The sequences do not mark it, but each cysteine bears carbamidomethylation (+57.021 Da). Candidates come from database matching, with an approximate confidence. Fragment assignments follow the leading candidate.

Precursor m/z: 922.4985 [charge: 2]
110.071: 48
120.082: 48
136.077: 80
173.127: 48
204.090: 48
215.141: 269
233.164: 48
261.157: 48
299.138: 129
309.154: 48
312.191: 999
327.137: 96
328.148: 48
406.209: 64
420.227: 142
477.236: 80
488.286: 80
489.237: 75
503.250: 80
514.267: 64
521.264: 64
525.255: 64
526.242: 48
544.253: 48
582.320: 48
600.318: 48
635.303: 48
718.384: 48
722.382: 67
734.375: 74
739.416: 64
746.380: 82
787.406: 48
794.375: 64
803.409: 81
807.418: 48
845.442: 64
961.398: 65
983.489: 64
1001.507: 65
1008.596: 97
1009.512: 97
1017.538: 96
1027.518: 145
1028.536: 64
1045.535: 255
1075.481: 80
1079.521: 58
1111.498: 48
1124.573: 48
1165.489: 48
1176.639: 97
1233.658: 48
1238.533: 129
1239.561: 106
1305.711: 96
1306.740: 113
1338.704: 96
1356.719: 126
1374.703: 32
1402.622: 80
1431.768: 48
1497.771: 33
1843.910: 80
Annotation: y2 215.141, y3 312.191, y15 1356.719, b2 261.157, b4 488.286, b7 739.416, b12 1176.639, b13 1233.658, b15 1431.768, y15-H2O 1338.704, b7-NH3 722.382, a2 233.164, internal NPP 309.154, internal PPGPA 420.227, F immonium 120.082
Sequences that fit:
1) FILNPPGPATPAGPTTPPV (90%)
Modified residues: none
Theoretical neutral mass: 1842.9880 Da
Matched intensity: 38%
Bond coverage: 8 of 18
Neutral mass: 1842.982 Da
Order not fixed by the main ion series: F1-I2, L3-N4, P5-G7, P8-A12, P14-T15, P18-V19

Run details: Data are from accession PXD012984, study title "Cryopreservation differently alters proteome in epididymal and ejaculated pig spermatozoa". The sample derives from Sus scrofa domesticus. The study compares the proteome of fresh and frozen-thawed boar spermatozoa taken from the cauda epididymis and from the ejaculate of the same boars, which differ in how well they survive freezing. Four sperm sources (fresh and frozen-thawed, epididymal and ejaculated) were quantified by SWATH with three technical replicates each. The digesting enzyme was trypsin. Instrument | TripleTOF 5600.